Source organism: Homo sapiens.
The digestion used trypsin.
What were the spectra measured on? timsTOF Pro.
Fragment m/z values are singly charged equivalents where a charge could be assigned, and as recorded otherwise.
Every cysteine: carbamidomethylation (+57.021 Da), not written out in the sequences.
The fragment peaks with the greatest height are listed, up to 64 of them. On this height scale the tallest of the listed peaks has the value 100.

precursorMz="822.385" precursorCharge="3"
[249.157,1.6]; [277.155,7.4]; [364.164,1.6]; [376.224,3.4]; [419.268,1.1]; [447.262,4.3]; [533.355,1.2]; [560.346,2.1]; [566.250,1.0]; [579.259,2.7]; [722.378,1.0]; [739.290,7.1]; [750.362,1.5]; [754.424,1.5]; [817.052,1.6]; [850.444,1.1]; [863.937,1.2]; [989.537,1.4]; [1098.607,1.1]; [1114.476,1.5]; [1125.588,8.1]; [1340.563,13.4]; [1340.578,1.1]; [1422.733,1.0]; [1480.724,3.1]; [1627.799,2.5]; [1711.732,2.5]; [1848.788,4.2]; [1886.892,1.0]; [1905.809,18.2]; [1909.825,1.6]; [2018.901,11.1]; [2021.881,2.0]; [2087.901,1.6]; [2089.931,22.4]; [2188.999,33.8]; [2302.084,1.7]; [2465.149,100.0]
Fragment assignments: 364.164 y3 | 579.259 y5 | 739.290 y6 | 1114.476 y9 | 1340.563 y11 | 1711.732 y14 | 1848.788 y15 | 1905.809 y16 | 2018.901 y17 | 2089.931 y18 | 2188.999 y19 | 2302.084 y20 | 277.155 b2 | 376.224 b3 | 447.262 b4 | 560.346 b5 | 754.424 b7 | 1125.588 b10 | 1480.724 b13 | 1627.799 b14 | 863.937 b15^2 | 1886.892 b16 | 249.157 a2 | 419.268 a4 | 2465.149 parent
Possible identities:
1. YLVALGHAYHPEEFVCSQCGK | 0.99
Elemental formula: C110H161N29O32S2
Calculated monoisotopic mass: 2464.1304 Da
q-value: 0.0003
Protein match: PDZ and LIM domain protein 7 (PDLIM7, Q9NR12)
Neutral mass: 2464.133 Da